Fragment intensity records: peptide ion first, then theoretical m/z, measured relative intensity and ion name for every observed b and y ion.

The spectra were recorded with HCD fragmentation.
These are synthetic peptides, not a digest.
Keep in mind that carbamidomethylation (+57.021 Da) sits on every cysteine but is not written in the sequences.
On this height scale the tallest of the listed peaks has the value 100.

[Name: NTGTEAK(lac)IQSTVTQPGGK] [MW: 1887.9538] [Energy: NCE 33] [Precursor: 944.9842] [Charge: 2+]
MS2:
[147.113] 5 y1
[204.134] 4 y2
[216.098] 14 b2
[261.156] 7 y3
[273.119] 2 b3
[358.208] 100 y4
[374.167] 4 b4
[486.267] 6 y5
[503.210] 3 b5
[574.247] 5 b6
[587.315] 17 y6
[686.383] 6 y7
[758.404] 1 y14 2+
[774.363] 6 b7
[787.431] 5 y8
[874.463] 21 y9
[887.447] 5 b8
[1002.521] 29 y10
[1015.505] 1 b9
[1115.605] 32 y11
[1315.722] 14 y12
[1386.759] 12 y13
[1515.801] 5 y14
[1531.760] 2 b14
[1616.849] 1 y15
[1673.870] 2 y16

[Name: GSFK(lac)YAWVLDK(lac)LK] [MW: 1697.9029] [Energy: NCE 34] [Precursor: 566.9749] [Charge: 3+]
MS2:
[145.061] 3 b2
[147.113] 11 y1
[260.197] 14 y2
[344.716] 5 y5 2+
[460.313] 30 y3
[575.340] 54 y4
[688.424] 100 y5
[787.492] 39 y6
[973.572] 8 y7
[1011.493] 7 b8

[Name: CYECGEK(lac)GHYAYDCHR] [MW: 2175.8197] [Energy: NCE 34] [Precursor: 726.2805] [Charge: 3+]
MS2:
[175.119] 100 y1
[312.178] 23 y2
[589.743] 21 y9 2+
[782.833] 6 y12 2+
[927.370] 23 y14 2+
[984.399] 79 y7
[1178.480] 60 y9

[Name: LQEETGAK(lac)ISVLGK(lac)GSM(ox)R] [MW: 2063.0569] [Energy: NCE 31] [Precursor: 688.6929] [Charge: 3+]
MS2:
[175.119] 10 y1
[242.150] 34 b2
[322.154] 3 y2
[333.666] 5 y5 2+
[362.176] 9 y6 2+
[371.193] 15 b3
[409.186] 9 y3
[418.718] 14 y7 2+
[465.232] 22 b8 2+
[466.208] 48 y4
[468.253] 1 y8 2+
[500.235] 6 b4
[521.774] 5 b9 2+
[565.290] 4 b10 2+
[601.283] 8 b5
[658.304] 6 b6
[666.324] 20 y5
[723.345] 100 y6
[729.341] 26 b7
[782.922] 1 y14 2+
[836.429] 53 y7
[929.457] 31 b8
[935.498] 14 y8
[1022.530] 31 y9
[1042.542] 6 b9
[1129.573] 1 b10
[1135.614] 7 y10
[1228.642] 3 b11
[1335.730] 1 y11
[1341.726] 1 b12
[1398.747] 1 b13
[1406.767] 1 y12
[1463.789] 1 y13

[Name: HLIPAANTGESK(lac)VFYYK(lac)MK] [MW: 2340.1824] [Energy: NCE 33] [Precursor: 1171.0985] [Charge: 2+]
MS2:
[147.113] 5 y1
[251.150] 100 b2
[278.153] 9 y2
[364.234] 55 b3
[478.269] 17 y3
[641.333] 17 y4
[804.396] 15 y5
[951.464] 16 y6
[1050.533] 9 y7
[1337.681] 8 y9
[1523.745] 7 y11
[1977.963] 22 y16